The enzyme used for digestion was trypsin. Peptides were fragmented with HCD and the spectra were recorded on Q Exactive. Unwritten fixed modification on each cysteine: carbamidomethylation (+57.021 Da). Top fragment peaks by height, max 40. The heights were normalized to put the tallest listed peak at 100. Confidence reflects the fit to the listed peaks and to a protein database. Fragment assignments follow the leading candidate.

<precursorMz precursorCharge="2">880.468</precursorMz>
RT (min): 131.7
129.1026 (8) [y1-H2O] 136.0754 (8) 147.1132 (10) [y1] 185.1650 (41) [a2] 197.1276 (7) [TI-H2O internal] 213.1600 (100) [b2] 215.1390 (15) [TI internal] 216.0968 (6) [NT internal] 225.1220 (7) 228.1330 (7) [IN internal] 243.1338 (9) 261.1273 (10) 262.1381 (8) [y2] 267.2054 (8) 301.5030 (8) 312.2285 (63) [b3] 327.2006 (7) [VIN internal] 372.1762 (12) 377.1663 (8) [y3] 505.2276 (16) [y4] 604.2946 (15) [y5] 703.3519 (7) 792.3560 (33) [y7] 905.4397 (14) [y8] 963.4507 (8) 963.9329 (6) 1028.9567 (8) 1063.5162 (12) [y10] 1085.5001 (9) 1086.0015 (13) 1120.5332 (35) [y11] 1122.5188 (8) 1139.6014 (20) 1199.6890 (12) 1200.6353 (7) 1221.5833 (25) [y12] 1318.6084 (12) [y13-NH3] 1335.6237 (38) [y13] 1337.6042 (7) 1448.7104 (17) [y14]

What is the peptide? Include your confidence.
VLVINTGGTIGMVQDDK
Confidence: very high, 99%

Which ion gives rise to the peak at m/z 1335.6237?
The ion y13 accounts for m/z 1335.6237: the last 13 residues (NTGGTIGMVQDDK), charge 1+.

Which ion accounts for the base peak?
It is b2 at m/z 213.1600: the first 2 residues (VL), charge 1+.

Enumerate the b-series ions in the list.
b2 and b3.